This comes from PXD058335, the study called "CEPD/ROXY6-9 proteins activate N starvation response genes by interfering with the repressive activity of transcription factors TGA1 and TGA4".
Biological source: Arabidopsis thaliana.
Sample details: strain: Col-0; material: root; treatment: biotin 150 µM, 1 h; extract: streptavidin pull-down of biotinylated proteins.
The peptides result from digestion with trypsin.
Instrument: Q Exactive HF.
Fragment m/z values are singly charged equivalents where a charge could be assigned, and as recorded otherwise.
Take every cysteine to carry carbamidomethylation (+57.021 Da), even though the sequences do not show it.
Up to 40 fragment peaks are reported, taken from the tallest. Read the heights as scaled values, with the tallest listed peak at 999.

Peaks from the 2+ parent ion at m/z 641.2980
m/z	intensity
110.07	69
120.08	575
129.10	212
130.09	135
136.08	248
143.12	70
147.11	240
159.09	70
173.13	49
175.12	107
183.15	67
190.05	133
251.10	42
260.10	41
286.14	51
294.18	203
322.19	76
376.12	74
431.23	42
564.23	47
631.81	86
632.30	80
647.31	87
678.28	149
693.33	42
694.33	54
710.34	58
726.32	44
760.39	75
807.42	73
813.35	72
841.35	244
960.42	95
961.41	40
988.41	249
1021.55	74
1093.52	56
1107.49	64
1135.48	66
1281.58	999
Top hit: S(fo)RYENYFFK
Assignment confidence: 0.45
Other contenders: (fo)-SRYENYFFK [0.30]
Precursor neutral mass: 1280.581 Da
Explained peaks (first sequence):
110.07	69	n/a
120.08	575	F immonium
129.10	212	y1-H2O
130.09	135	y1-NH3
136.08	248	Y immonium
143.12	70	n/a
147.11	240	y1
159.09	70	n/a
173.13	49	n/a
175.12	107	n/a
183.15	67	n/a
190.05	133	n/a
251.10	42	n/a
260.10	41	n/a
286.14	51	n/a
294.18	203	y2
322.19	76	n/a
376.12	74	n/a
431.23	42	n/a
564.23	47	b4
631.81	86	n/a
632.30	80	n/a
647.31	87	n/a
678.28	149	b5
693.33	42	n/a
694.33	54	n/a
710.34	58	n/a
726.32	44	n/a
760.39	75	n/a
807.42	73	n/a
813.35	72	a6
841.35	244	b6
960.42	95	a7
961.41	40	n/a
988.41	249	b7
1021.55	74	n/a
1093.52	56	n/a
1107.49	64	a8
1135.48	66	b8
1281.58	999	p